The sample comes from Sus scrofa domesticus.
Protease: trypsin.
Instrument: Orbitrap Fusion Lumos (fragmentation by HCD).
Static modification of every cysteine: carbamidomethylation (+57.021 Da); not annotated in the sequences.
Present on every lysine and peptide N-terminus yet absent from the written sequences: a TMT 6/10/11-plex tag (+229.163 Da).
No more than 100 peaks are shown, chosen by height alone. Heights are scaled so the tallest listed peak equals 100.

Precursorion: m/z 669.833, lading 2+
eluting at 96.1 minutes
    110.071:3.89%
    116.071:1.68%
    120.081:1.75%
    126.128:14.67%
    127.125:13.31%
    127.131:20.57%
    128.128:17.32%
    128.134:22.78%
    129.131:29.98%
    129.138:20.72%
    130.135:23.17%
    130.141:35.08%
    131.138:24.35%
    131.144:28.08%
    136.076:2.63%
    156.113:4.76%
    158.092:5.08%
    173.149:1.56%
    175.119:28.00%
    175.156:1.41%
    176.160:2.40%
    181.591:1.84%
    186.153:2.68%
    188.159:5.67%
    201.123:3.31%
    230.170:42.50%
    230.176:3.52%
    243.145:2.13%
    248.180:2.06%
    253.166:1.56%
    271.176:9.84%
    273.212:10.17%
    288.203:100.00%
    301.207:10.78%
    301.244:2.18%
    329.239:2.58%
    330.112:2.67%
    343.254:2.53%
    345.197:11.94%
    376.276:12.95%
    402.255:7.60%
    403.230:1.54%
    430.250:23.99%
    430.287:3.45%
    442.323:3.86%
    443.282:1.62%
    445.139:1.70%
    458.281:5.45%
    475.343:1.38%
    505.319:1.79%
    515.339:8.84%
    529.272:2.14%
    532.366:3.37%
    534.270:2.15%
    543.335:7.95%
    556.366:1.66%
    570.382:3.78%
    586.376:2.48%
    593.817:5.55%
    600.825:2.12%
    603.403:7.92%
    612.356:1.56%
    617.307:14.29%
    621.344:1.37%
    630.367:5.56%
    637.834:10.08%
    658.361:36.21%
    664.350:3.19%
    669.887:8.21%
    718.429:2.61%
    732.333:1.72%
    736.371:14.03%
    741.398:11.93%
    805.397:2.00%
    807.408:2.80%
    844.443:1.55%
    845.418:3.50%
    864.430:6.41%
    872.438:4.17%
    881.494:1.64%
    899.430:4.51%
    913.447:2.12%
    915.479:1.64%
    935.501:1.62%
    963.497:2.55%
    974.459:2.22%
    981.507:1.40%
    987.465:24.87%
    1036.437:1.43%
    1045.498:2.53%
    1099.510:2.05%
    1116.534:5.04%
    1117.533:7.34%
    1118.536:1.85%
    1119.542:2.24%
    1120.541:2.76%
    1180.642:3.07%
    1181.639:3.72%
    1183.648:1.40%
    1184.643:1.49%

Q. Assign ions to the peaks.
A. 175.12 y_1, 288.20 y_2, 403.23 y_3, 534.27 y_4, 301.21 b_1, 430.25 b_2, 543.34 b_3, 658.36 b_4, 805.40 b_5, 158.09 y_1-NH3, 271.18 y_2-NH3, 617.31 y_5-CH4SO, 732.33 y_6-CH4SO, 845.42 y_7-CH4SO, 974.46 y_8-CH4SO, 741.40 b_5-CH4SO, 872.44 b_6-CH4SO, 987.47 b_7-CH4SO, 273.21 a_1, 402.26 a_2, 515.34 a_3, 630.37 a_4, 637.83 precursor-CH4SO(2+), 230.17 tag ion, 126.13 reporter, 127.13 reporter, 127.13 reporter, 128.13 reporter, 128.13 reporter, 129.13 reporter, 129.14 reporter, 130.14 reporter, 130.14 reporter, 131.14 reporter, 131.14 reporter

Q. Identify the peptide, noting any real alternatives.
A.
- AEIDM[+15.9949]MDIR (prob. 99%)
Likely co-fragmented peptide: DLYDAGVK/2 at m/z 669.89, with 376.28 y_1, 458.28 b_2, 475.34 y_2, 532.37 y_3, 603.40 y_4, 621.34 b_3, 718.43 y_5, 736.37 b_4, 807.41 b_5, 864.43 b_6, 881.49 y_6, 963.50 b_7